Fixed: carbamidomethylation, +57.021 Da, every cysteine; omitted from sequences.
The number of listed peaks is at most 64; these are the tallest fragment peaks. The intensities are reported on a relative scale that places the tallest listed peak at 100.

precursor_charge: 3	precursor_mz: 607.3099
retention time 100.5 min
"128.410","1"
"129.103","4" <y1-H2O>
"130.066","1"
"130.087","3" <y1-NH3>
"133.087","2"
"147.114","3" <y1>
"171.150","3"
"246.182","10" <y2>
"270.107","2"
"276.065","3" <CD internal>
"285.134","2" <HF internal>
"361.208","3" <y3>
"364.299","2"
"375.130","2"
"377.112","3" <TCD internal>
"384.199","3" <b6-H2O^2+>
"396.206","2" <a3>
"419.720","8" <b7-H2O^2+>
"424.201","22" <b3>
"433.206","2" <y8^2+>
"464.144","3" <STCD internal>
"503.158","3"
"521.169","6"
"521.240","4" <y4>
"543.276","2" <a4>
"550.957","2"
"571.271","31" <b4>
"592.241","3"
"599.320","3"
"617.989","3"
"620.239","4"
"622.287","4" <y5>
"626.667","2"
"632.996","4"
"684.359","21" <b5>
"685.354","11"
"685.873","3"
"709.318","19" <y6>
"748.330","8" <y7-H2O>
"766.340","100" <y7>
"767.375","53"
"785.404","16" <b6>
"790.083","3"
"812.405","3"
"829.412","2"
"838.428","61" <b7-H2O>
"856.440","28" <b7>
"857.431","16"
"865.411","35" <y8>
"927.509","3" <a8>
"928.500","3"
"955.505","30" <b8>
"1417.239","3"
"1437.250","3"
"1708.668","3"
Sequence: (ac)-MLHFLTAVVGSTCDVK (confidence 0.99)
Mods: acetylation on the N-terminus
Theoretical neutral mass: 1818.9008 Da
From protein: Ataxin-2-like protein (ATXN2L, Q8WWM7)
Location: 123-138
Organism: Homo sapiens

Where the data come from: Organism of origin: Homo sapiens. Experimental condition: strain: U2OS; treatment: untreated; time: 0 h; extract: His10-SUMO-2 conjugate purification (denaturing). The digestion used trypsin. Fragmentation mode: HCD.